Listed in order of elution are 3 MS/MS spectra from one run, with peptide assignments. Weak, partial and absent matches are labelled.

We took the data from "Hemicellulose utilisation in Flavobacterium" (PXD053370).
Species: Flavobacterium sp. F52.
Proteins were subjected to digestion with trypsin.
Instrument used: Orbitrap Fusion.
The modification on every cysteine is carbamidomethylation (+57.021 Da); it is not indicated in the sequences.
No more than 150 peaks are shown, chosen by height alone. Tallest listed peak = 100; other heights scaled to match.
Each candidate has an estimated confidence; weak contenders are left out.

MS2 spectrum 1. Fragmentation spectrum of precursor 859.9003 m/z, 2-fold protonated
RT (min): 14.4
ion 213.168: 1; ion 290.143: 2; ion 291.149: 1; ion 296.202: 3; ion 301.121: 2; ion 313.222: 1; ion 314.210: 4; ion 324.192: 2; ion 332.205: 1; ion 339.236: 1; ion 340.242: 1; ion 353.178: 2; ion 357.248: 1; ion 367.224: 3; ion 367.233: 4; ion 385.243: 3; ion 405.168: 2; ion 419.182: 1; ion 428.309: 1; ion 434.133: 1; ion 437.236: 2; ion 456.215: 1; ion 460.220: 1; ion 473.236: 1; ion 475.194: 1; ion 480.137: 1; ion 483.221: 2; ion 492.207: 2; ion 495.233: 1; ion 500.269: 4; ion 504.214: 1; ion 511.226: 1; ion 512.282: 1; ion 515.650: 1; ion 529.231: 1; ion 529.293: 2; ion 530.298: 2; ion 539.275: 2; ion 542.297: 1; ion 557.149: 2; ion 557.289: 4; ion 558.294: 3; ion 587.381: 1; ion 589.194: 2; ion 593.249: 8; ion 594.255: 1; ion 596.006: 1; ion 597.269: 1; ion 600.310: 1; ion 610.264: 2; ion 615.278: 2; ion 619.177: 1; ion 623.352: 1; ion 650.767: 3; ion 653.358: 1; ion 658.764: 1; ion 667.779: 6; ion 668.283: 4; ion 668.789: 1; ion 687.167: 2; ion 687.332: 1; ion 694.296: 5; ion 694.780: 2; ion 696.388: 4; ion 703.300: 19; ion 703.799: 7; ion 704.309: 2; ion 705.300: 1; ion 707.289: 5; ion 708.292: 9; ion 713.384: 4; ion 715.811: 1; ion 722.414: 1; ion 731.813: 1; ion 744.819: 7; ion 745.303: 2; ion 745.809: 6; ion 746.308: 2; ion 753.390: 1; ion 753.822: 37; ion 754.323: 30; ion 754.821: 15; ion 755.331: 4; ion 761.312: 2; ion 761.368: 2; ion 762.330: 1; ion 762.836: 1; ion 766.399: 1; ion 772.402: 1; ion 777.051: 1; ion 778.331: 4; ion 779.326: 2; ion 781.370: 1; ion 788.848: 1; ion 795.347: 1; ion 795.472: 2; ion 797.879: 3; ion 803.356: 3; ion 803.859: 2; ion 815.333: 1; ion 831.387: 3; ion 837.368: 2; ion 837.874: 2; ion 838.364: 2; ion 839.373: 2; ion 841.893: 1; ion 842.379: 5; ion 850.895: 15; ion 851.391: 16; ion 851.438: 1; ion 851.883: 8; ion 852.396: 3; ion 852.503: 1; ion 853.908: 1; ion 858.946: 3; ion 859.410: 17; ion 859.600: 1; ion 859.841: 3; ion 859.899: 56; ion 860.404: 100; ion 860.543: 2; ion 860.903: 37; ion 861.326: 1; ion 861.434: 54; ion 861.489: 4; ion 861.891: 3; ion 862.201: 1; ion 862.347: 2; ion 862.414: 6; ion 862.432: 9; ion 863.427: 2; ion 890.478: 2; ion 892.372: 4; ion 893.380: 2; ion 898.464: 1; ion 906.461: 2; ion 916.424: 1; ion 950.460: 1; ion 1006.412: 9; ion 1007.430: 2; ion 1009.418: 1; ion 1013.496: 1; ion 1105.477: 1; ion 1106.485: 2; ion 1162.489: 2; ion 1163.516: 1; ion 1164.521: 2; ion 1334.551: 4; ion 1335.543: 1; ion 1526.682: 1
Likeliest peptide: none found

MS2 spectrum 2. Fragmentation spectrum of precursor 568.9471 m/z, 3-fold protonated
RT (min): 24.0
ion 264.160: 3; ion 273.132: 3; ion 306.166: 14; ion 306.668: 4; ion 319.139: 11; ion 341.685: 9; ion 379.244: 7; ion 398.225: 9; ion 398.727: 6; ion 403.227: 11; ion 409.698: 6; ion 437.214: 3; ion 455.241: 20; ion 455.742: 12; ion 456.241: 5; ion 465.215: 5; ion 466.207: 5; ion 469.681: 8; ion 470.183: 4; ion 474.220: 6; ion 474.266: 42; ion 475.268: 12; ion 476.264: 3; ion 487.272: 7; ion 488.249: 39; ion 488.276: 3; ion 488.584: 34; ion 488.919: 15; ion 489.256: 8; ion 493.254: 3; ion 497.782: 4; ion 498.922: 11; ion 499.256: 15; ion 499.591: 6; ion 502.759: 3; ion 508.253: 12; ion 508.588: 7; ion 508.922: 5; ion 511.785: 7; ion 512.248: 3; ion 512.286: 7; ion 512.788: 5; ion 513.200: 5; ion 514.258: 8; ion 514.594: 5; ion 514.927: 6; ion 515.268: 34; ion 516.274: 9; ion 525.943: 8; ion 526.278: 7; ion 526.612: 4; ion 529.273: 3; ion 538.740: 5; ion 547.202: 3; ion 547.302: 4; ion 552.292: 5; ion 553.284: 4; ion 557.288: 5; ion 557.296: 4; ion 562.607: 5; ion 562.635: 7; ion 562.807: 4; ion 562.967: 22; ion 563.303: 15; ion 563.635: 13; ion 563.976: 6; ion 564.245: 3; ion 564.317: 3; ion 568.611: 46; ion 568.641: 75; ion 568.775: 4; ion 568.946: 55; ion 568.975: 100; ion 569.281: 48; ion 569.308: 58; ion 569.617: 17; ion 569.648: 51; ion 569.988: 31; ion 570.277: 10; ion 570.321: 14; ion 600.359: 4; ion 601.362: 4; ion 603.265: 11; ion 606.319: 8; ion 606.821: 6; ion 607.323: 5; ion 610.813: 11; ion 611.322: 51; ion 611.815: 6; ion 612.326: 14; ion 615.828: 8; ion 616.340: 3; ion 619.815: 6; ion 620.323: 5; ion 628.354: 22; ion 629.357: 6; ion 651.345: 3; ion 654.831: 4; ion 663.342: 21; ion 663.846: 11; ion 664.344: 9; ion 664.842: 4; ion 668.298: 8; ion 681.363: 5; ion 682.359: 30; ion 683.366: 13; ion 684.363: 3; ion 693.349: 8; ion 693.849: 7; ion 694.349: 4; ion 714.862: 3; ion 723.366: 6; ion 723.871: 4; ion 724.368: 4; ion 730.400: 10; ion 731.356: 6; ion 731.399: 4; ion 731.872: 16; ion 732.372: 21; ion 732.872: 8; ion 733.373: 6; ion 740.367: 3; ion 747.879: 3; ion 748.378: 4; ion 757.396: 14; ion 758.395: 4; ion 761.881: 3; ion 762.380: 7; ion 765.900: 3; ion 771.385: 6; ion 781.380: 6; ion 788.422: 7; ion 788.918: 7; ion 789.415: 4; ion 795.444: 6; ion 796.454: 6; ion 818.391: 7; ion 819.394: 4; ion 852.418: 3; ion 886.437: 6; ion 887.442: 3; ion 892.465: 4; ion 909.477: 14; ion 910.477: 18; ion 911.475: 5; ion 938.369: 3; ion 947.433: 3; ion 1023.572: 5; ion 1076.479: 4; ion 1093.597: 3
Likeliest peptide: no peptide assigned
A peptide near this m/z would explain some peaks: RNPFIEESKHFHY [z=3] - 319.139 -> y2 | 466.207 -> y3 | 515.268 -> b4 | 603.265 -> y4 | 628.354 -> b5 | 757.396 -> b6 | 818.391 -> y6 | 886.437 -> b7 | 947.433 -> y7 | 1076.479 -> y8

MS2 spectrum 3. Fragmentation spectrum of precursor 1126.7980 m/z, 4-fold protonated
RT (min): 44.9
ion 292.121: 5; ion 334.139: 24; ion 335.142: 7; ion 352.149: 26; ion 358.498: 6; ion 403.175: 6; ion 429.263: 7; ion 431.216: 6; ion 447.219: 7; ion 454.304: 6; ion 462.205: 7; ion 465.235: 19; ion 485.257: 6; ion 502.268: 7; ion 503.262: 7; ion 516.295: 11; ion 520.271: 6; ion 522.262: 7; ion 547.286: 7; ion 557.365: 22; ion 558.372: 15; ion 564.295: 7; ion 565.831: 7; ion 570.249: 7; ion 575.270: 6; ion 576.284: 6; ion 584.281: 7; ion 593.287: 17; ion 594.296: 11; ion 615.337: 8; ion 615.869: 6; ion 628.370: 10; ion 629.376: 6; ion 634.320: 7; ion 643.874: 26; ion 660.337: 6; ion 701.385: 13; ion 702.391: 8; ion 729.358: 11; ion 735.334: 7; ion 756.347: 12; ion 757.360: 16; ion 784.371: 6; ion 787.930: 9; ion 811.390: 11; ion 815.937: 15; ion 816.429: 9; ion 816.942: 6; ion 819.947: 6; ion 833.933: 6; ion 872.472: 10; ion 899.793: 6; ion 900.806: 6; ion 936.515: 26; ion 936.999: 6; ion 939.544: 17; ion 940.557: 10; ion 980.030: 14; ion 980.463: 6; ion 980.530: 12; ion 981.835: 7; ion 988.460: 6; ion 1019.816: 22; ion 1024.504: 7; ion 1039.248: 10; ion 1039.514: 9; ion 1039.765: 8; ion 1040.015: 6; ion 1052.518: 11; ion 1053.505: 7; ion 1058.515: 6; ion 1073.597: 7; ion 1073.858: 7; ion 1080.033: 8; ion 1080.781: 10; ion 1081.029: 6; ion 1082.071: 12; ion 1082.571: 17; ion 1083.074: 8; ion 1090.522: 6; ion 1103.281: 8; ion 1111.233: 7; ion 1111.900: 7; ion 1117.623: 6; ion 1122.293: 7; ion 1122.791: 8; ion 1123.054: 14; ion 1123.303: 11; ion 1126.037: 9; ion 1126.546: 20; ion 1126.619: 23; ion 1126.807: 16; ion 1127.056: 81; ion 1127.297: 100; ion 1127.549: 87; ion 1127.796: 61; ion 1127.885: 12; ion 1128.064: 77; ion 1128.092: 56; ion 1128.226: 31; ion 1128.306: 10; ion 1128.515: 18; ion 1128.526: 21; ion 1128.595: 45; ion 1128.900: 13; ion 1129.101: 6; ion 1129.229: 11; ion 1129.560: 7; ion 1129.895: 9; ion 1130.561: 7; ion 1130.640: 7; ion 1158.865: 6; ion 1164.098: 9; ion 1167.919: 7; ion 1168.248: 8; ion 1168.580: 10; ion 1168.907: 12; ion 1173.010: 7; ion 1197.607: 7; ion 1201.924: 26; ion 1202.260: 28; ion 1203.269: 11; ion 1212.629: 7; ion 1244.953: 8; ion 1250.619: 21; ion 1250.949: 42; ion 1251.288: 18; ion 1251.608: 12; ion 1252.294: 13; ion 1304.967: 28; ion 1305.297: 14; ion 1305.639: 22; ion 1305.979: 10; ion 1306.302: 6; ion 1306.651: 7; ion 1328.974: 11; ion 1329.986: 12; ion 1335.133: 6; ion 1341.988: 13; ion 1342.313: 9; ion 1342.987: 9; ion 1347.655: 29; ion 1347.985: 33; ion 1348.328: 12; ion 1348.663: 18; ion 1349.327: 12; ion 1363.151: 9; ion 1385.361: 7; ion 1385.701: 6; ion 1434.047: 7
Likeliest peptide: not identified